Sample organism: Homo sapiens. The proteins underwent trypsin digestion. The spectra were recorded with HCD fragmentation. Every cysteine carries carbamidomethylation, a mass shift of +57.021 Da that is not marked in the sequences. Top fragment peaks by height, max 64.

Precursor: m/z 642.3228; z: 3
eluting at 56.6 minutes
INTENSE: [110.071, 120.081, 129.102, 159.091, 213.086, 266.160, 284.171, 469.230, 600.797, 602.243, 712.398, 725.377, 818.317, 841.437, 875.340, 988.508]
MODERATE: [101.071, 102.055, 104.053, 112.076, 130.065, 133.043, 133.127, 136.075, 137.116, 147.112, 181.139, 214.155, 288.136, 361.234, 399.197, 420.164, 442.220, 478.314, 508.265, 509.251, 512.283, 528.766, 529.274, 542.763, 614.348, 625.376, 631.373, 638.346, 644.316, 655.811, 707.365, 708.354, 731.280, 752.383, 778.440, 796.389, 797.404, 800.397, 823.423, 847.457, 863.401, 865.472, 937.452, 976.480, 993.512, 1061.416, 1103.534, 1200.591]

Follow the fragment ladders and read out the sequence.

Given a precursor m/z of 642.3228 and a charge of 3+, the neutral mass equals 1923.947 Da.

Starting from water plus a proton (19.018), the y series reads from the C-terminus:
y1 147.112: +128.094 = K
y2 284.171: +137.059 = H
y3 399.197: +115.026 = D
y4 512.283: +113.086 = L/I
y6 712.398: +200.115 = maybe L/I + S, or T + V; order not shown
y7 841.437: +129.039 = E
y8 988.508: +147.071 = F
y9 1103.534: +115.026 = D
y10 1200.591: +97.057 = P
MH+ - last y ion: 724.36 = an open gap

b fragments, read from the N-terminus, starting with one proton (1.007):
b2 266.160: +265.153 = maybe H + K; order not shown
b4 478.314: +212.154 = maybe L/I + V; order not shown
b5 638.346: +160.032 = C(+57.02)
b6 725.377: +87.031 = S
b8 937.452: +212.075 = maybe D + P; order not shown

The steps fix <gap 265.153><gap 212.154>CSPDFE<gap 200.115>LDHK, where a mass stands for residues that they leave open. Each L may be isoleucine.

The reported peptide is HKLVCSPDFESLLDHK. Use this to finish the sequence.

265.153 Da is HK, whose residues add up to 265.154.
212.154 Da is LV, whose residues add up to 212.152.
200.115 Da is SL, whose residues add up to 200.116.
Whole peptide: calculated 1923.951 Da, measured 1923.947.

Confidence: 0.99
Explained peaks: 102.055 [imm(E)]; 110.071 [imm(H)]; 120.081 [imm(F)]; 129.102 [y1-H2O]; 133.043 [imm(C(cam))]; 147.112 [y1]; 213.086 [internal PD]; 266.160 [b2]; 284.171 [y2]; 361.234 [b3-H2O]; 399.197 [y3]; 469.230 [b8(2+)]; 478.314 [b4]; 512.283 [y4]; 542.763 [b9(2+)]; 600.797 [y10(2+)]; 638.346 [b5]; 644.316 [y11(2+)]; 707.365 [b6-H2O]; 708.354 [b6-NH3]; 712.398 [y6]; 725.377 [b6]; 823.423 [y7-H2O]; 841.437 [y7]; 937.452 [b8]; 988.508 [y8]; 1103.534 [y9]; 1200.591 [y10]